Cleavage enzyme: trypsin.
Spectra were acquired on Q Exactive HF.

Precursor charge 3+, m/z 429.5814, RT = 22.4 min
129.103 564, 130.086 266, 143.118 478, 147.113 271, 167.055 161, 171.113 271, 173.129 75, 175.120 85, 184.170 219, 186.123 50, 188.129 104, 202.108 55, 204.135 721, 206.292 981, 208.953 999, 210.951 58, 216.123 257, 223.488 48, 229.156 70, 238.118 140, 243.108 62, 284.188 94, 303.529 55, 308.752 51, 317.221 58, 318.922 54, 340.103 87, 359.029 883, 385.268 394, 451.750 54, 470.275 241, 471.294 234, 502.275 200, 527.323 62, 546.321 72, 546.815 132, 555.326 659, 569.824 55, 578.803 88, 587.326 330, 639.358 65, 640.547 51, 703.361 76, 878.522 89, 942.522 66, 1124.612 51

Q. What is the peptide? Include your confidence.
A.
  IGLTM(+15.99)RQPGLGK - 99%

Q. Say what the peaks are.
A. 204.135: y2, 555.326: y11-64^2, 129.103: y1-18, 143.118: a2, 587.326: y11^2, 147.113: y1, 171.113: b2, 130.086: y1-17, 470.275: y9-64^2, 471.294: y5, 502.275: y9^2, 317.221: y3, 451.750: y8^2, 186.123: y2-18